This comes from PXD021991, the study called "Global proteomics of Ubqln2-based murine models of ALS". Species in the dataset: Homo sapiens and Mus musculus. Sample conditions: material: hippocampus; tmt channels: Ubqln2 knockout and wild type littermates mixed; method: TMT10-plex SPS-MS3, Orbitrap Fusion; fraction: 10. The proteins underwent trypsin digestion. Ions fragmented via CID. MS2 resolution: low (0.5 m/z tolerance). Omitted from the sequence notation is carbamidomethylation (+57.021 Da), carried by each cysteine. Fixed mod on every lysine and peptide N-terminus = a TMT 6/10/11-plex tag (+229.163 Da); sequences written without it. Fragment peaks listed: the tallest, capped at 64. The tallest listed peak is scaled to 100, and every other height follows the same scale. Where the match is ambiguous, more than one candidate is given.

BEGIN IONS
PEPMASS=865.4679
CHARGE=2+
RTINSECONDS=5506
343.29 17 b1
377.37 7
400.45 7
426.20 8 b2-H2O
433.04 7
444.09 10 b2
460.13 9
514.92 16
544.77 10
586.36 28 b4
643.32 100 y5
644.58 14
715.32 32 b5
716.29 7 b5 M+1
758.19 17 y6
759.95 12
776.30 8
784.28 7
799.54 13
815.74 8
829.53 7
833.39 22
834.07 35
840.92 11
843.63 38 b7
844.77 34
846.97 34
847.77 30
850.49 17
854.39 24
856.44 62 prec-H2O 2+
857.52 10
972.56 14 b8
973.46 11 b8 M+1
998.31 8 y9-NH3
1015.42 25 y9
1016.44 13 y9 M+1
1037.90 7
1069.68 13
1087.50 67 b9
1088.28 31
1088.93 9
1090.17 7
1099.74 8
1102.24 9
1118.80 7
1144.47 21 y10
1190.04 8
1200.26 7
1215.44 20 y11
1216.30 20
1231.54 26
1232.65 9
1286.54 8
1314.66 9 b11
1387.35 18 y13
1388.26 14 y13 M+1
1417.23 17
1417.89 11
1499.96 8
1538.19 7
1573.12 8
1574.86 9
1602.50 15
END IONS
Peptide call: LTAAEGAEDLNIQR - high, 99%
Formula: C70[13C]4H125N20[15N]O26 | Calculated mass: 1728.9209 Da | Precursor mass error: +0.2 ppm | Backbone bonds with an ion: 9 of 13 | Source protein: Semaphorin-6B (Sema6b, O54951) | Residues: 57-70 | Order not fixed by the main ion series: G6-A7, L10-N11, I12-R14